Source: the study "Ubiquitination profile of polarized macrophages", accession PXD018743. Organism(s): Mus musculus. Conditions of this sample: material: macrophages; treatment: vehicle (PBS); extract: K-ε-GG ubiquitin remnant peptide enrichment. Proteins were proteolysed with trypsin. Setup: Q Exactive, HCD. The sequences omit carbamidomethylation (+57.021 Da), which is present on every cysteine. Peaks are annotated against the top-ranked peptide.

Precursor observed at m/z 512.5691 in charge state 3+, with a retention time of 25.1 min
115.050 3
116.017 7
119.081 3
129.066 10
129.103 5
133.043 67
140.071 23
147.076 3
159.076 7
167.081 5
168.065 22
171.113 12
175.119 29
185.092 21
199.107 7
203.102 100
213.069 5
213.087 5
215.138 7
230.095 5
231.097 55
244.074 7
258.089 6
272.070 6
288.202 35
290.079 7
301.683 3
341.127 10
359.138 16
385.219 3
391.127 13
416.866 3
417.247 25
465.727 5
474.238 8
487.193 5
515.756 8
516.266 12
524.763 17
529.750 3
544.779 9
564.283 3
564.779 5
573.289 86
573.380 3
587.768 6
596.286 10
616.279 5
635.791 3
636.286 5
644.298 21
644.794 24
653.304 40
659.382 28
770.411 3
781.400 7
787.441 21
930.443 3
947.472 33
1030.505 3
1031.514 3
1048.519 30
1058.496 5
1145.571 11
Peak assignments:
- y1+ +R, 175.119
- y2+ +L, 288.202
- y3+ +E, 417.247
- y4+ +K(gg), 659.382
- y5+ +Q, 787.441
- y6+ +C, 947.472
- y6++, 474.238
- y7+ +T, 1048.519
- y7++, 524.763
- y8+ +P, 1145.571
- y8++, 573.289
- y9++ +C, 653.304
- b2+ +TE, 231.097
- b3+ +C, 391.127
- y5-NH3+, 770.411
- y5-H2O++, 385.219
- y6-NH3+, 930.443
- y6-NH3++, 465.727
- y7-H2O+, 1030.505
- y7-H2O++, 515.756
- y8-H2O++, 564.283
- y8-NH3++, 564.779
- y9-H2O++, 644.298
- y9-NH3++, 644.794
- b2-H2O+, 213.087
- a2+, 203.102
- internal-PT-CO, 171.113
- internal-PT, 199.107
- internal-CP-CO, 230.095
- internal-CP, 258.089
- internal-EC-H2O, 272.070
- internal-EC, 290.079
- internal-CPT-H2O, 341.127
- internal-CPT, 359.138
- internal-PTCQ, 487.193
- Imm-C(cam), 133.043
- y7-H2O+ 13C, 1031.514
Match: TECPTCQK(gg)ELR
Probability correct: 99%
Mods: a diglycine remnant of ubiquitin on K8 | Theoretical neutral mass: 1534.6868 Da | Share of listed intensity explained: 79% | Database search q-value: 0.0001 | From protein: WD repeat-containing protein 81 (Wdr81, Q5ND34) | Protein positions: 334-344 | Taxon: Mus musculus | Measured neutral mass: 1534.685 Da | Residues whose order the peaks leave open: T1-E2